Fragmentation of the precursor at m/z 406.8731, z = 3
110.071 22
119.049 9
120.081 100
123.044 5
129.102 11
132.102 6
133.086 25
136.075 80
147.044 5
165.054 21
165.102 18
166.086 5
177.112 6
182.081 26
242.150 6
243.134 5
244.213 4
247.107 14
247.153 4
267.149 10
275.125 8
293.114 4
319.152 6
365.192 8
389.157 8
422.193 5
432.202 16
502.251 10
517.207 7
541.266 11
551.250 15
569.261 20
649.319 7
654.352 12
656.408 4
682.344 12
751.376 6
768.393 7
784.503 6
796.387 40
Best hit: FFHHINLQY
Assignment confidence: 99%
Chemical formula: C60H79N15O13
Backbone bonds with an ion: 5 of 8
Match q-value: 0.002
Source protein: MOB kinase activator 2 (MOB2, Q70IA6)
Protein positions: 63-71
Measured neutral mass: 1217.597 Da
Residues the ladder does not order: F1-H3, L7-Q8
Fragment ions:
110.071 22 H immonium
119.049 9 unassigned
120.081 100 F immonium
123.044 5 unassigned
129.102 11 unassigned
132.102 6 unassigned
133.086 25 unassigned
136.075 80 Y immonium
147.044 5 unassigned
165.054 21 unassigned
165.102 18 unassigned
166.086 5 unassigned
177.112 6 unassigned
182.081 26 y1
242.150 6 LQ internal
243.134 5 unassigned
244.213 4 unassigned
247.107 14 unassigned
247.153 4 unassigned
267.149 10 a2
275.125 8 HH internal
293.114 4 y2-NH3
319.152 6 unassigned
365.192 8 HIN internal
389.157 8 unassigned
422.193 5 FHH internal
432.202 16 b3
502.251 10 HHIN internal
517.207 7 unassigned
541.266 11 a4
551.250 15 b4-H2O
569.261 20 b4
649.319 7 unassigned
654.352 12 a5
656.408 4 unassigned
682.344 12 b5
751.376 6 unassigned
768.393 7 a6
784.503 6 unassigned
796.387 40 b6

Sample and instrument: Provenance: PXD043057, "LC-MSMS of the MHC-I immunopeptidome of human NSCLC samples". Origin (species): Homo sapiens. Conditions of this sample: material: lung tumor tissue; clinical group: non-small cell lung carcinoma; extract: MHC class I immunoprecipitation (W6/32), eluted peptides. The workflow contained no protease digestion step. What were the spectra measured on? orbitrap.